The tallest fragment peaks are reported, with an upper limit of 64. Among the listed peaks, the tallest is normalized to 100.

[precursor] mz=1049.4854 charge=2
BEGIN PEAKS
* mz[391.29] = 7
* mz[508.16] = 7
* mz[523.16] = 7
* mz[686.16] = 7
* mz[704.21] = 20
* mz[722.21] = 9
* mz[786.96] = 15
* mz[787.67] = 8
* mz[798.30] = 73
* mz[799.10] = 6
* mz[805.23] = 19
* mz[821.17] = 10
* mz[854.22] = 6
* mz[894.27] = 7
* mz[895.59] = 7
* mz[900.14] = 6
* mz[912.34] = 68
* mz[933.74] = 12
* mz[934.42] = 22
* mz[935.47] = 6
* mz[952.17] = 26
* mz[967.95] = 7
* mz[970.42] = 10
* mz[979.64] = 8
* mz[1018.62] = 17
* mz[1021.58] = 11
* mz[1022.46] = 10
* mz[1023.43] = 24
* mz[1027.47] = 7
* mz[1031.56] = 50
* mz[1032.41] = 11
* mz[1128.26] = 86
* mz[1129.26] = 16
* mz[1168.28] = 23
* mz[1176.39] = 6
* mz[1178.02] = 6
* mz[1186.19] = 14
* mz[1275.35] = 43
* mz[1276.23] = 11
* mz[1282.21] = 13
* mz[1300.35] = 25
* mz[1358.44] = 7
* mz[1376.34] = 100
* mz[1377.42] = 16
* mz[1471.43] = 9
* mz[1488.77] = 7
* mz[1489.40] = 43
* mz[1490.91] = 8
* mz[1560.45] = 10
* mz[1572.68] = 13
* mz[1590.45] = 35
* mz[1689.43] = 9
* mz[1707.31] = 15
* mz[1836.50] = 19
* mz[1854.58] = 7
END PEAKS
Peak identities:
| m/z | ion |
|---|---|
| 798.30 | y6 |
| 912.34 | y7 +N |
| 1128.26 | y9 +SE |
| 1275.35 | y10 +F |
| 1376.34 | y11 +T |
| 1489.40 | y12 +L |
| 1590.45 | y13 +T |
| 895.59 | y15^2 +SI |
| 508.16 | b5 |
| 722.21 | b7 +TL |
| 970.42 | b9 +TF |
| 1186.19 | b11 +SE |
| 1300.35 | b12 +N |
| 1560.45 | b14 +PY |
| 1836.50 | b16 +FE |
| 894.27 | y7-18 |
| 1358.44 | y11-18 |
| 1471.43 | y12-18 |
| 704.21 | b7-18 |
| 805.23 | b8-18 |
| 952.17 | b9-18 |
| 1168.28 | b11-18 |
| 799.10 | y6 iso1 |
| 1129.26 | y9 iso1 |
| 1276.23 | y10 iso1 |
| 1377.42 | y11 iso1 |
Candidate: SGYSITLTFSENPYFEDK (prob. 0.99)
PTMs: none
Formula: C96H136N20O33
Calculated mass: 2096.9579 Da
Error: -0.8 ppm
Explained intensity: 68%
Bond coverage: 10 of 17
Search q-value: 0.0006
Neutral mass: 2096.956 Da
Residues the ladder does not order: S1-Y3, S4-I5, S10-E11, P13-Y14, F15-E16, D17-K18

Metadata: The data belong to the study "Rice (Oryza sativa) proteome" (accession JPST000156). Sample: Oryza sativa. The protease used was trypsin. Mass spectrometer: LTQ Orbitrap. The fragment scans are low resolution (about ±0.5 m/z).